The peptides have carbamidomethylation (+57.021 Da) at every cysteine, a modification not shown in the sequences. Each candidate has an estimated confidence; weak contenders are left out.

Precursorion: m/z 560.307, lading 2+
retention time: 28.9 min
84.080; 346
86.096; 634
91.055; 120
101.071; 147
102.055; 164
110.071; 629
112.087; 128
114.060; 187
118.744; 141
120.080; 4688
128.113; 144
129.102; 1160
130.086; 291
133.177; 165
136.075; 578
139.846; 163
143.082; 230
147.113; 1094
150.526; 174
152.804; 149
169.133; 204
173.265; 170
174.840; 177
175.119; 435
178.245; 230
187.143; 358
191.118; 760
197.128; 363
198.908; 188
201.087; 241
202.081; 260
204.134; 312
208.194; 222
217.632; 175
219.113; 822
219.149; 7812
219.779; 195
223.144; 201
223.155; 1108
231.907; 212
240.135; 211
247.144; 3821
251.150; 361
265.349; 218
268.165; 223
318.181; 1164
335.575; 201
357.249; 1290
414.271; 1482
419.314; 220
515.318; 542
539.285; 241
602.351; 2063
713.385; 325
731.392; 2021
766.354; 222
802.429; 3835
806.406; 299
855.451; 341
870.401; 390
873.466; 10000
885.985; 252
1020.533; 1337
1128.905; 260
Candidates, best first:
* VFAAESTGPIK (99%)
Modifications: none | Calculated mass: 1118.5972 Da | Intensity explained: 82% | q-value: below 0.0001 | Residues the ladder does not order: P9-I10
Fragment matches:
873.466,y9
219.149,a2
120.080,immonium F
802.429,y8
247.144,b2
602.351,y6
731.392,y7
414.271,y4
1020.533,y10
357.249,y3
318.181,b3
129.102,y1-H2O
147.113,y1
219.113,int. FA
191.118,int. FA-CO
86.096,immonium L/I
515.318,y5
84.080,immonium K-NH3
855.451,y9-H2O
713.385,y7-H2O
130.086,y1-NH3
201.087,int. AE
143.082,int. AA
268.165,int. GPI
102.055,immonium E

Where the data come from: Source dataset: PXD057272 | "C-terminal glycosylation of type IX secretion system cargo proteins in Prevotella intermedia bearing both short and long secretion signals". The biological material was derived from Prevotella intermedia ATCC 25611 = DSM 20706. Sample conditions: strain: ATCC 25611; medium: brain-heart infusion and tryptic soy broth with hemin, vitamin K and cysteine; time: 24 h growth. Proteolytic enzyme: trypsin. Measured on Orbitrap Fusion Lumos.